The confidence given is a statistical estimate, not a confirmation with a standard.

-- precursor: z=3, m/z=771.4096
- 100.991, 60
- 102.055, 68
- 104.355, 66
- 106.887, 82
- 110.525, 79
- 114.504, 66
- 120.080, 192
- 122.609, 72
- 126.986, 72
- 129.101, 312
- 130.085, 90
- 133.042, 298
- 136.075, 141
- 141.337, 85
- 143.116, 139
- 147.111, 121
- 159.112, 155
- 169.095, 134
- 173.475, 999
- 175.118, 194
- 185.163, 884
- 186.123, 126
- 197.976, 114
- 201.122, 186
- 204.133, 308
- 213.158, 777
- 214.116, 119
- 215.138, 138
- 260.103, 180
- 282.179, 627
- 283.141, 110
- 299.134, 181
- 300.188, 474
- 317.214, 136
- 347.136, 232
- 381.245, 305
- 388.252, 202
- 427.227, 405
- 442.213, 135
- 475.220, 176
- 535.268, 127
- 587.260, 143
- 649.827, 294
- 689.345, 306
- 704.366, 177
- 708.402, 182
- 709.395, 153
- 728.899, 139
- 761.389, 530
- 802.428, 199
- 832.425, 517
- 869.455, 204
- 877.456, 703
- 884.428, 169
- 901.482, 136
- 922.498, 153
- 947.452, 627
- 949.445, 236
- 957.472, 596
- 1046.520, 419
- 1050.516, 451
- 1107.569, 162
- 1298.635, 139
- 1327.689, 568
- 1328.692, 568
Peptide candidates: {"VLSVC(+57.02)PSNKPAIVDAGGMQALGK": 0.99}
Chemical formula: C99H170N28O31S2
Share of listed intensity explained: 66%
Bonds covered: 14 of 22
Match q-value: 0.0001
From protein: Junction plakoglobin-like protein (ROHU_022146, A0A498L5X3)
Position in protein: 326-348
Residues whose order the peaks leave open: V1-L2, P6-K9, P10-I12, G17-Q19
Fragment matches: 129.101 [y(1)-H2O] | 130.085 [y(1)-NH3] | 133.042 [immonium C(cam)] | 147.111 [y(1)] | 159.112 [y(3)++] | 169.095 [PA internal] | 185.163 [a(2)] | 186.123 [y(2)-H2O] | 201.122 [LS internal] | 204.133 [y(2)] | 213.158 [b(2)] | 260.103 [VC(+57.02) internal] | 282.179 [b(3)-H2O] | 299.134 [PSN internal] | 300.188 [b(3)] | 317.214 [y(3)] | 347.136 [SVC(+57.02) internal] | 381.245 [b(4)-H2O] | 388.252 [y(4)] | 427.227 [PSNK internal] | 704.366 [y(7)] | 761.389 [y(8)] | 832.425 [y(9)] | 877.456 [y(18)++] | 947.452 [y(10)] | 957.472 [y(19)++] | 1046.520 [y(11)] | 1050.516 [y(21)++] | 1327.689 [y(14)] | 1328.692 [y(14) isotope]

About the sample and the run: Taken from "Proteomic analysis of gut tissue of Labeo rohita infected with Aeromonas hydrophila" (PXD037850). Species sampled: Labeo rohita. Sample conditions: material: intestine tissue; treatment: vehicle (PBS injection); time: 48 hours post infection. Digestion enzyme: trypsin. Fragmentation by HCD; spectra measured on Orbitrap Fusion.